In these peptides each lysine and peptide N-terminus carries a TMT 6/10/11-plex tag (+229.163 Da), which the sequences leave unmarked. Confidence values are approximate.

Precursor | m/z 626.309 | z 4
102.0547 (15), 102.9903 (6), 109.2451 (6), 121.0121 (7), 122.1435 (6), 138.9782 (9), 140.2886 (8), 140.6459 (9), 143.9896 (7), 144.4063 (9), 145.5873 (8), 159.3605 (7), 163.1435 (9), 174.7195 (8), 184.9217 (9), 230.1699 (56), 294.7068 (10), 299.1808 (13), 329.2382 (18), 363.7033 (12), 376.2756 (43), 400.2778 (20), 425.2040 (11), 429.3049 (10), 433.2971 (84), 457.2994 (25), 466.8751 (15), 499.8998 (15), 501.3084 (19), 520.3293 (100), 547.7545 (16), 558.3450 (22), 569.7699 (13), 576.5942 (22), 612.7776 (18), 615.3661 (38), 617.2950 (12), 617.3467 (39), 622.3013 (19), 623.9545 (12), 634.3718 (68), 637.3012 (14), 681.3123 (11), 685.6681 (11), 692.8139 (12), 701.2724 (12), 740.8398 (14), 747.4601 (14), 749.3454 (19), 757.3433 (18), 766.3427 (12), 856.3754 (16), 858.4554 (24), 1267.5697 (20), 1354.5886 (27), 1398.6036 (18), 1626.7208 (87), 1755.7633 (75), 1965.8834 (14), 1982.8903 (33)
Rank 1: VAGTGEGGLEEMVEELNSGK with a calcium ion in place of two protons (+37.947 Da) (unlocalised) 90%
Peak annotations:
102.0547 15 Imm-E
102.9903 6 ?
109.2451 6 ?
121.0121 7 ?
122.1435 6 ?
138.9782 9 ?
140.2886 8 ?
140.6459 9 ?
143.9896 7 ?
144.4063 9 ?
145.5873 8 ?
159.3605 7 ?
163.1435 9 ?
174.7195 8 ?
184.9217 9 ?
230.1699 56 cleaved tag
294.7068 10 ?
299.1808 13 ?
329.2382 18 b1
363.7033 12 ?
376.2756 43 y1
400.2778 20 b2
425.2040 11 ?
429.3049 10 a3
433.2971 84 y2
457.2994 25 b3
466.8751 15 ?
499.8998 15 ?
501.3084 19 ?
520.3293 100 y3
547.7545 16 ?
558.3450 22 b4
569.7699 13 ?
576.5942 22 ?
612.7776 18 ?
615.3661 38 b5
617.2950 12 ?
617.3467 39 y4-NH3
622.3013 19 ?
623.9545 12 ?
634.3718 68 y4
637.3012 14 ?
681.3123 11 ?
685.6681 11 ?
692.8139 12 ?
701.2724 12 ?
740.8398 14 ?
747.4601 14 y5
749.3454 19 ?
757.3433 18 y11-H2O++
766.3427 12 y11++
856.3754 16 ?
858.4554 24 b8
1267.5697 20 b11
1354.5886 27 ?
1398.6036 18 b12
1626.7208 87 b14
1755.7633 75 b15
1965.8834 14 ?
1982.8903 33 b17

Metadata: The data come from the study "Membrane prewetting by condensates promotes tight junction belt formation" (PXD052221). Organism(s): Canis lupus familiaris. Experimental condition: strain: MDCK-II. The sample was digested using trypsin. MS/MS acquired on Orbitrap Fusion Lumos.